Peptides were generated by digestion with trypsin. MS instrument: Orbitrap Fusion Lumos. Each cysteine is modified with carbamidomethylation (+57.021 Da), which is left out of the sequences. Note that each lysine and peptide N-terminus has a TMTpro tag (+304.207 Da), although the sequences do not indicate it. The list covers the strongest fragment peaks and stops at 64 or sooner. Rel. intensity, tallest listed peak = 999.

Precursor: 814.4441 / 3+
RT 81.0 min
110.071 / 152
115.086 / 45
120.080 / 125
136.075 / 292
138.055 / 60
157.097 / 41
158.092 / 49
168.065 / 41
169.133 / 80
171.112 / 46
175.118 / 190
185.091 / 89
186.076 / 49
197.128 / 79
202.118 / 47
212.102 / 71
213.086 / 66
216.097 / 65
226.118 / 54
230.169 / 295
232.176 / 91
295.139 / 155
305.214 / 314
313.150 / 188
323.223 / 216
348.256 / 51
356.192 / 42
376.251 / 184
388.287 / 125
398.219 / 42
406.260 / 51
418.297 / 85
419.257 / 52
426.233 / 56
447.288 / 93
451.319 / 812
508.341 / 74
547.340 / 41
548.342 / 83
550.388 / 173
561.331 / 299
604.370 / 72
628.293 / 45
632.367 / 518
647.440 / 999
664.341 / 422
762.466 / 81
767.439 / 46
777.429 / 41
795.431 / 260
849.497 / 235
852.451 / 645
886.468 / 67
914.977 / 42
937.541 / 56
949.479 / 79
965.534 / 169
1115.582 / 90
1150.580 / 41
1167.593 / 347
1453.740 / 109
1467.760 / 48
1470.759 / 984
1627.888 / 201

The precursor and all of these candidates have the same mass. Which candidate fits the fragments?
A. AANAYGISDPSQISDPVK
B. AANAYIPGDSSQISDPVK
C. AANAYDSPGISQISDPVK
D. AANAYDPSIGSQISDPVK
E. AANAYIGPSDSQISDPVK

A fits best.

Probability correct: 0.99
Identified fragments: 136.075 is imm Y | 157.097 is int(PS-CO) | 169.133 is int(PV-CO) | 171.112 is int(GI) | 185.091 is int(PS) | 197.128 is int(PV) | 213.086 is int(DP) | 216.097 is int(SQ) | 295.139 is int(PSQ-H2O) | 305.214 is tag ion | 313.150 is int(PSQ) | 348.256 is a1 | 376.251 is b1 | 426.233 is int(PSQI) | 447.288 is b2 | 451.319 is y1 | 550.388 is y2 | 561.331 is b3 | 604.370 is a4 | 628.293 is int(PSQISD) | 632.367 is b4 | 647.440 is y3 | 762.466 is y4 | 767.439 is a5 | 795.431 is b5 | 849.497 is y5 | 852.451 is b6 | 937.541 is a7 | 965.534 is b7 | 1167.593 is b9